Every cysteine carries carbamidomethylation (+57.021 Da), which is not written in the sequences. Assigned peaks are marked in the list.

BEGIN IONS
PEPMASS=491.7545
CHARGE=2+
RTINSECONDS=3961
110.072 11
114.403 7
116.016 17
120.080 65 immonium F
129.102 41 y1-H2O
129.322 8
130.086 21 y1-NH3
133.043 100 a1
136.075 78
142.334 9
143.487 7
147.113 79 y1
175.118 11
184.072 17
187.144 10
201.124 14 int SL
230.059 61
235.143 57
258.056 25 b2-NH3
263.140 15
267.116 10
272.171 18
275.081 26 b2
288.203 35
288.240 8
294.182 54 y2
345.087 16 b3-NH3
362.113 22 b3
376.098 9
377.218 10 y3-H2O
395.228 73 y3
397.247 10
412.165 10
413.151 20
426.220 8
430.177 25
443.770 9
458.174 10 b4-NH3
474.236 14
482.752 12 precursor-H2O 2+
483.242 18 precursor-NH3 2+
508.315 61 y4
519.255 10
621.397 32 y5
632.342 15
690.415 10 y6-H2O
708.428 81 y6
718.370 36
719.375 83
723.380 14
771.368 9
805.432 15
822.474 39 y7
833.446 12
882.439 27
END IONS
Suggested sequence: CNSLLTFK
Estimated probability: 0.99
Elemental formula: C43H71N11O13S
Intensity explained: 53%

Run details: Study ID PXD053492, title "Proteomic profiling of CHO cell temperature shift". Sample: Cricetulus griseus. Recorded for this sample: strain: CHO-K1 (monoclonal antibody producing); material: cells; medium: SFM-II; treatment: 37 °C (no shift). The digestion used trypsin. Measured on Orbitrap Eclipse (HCD).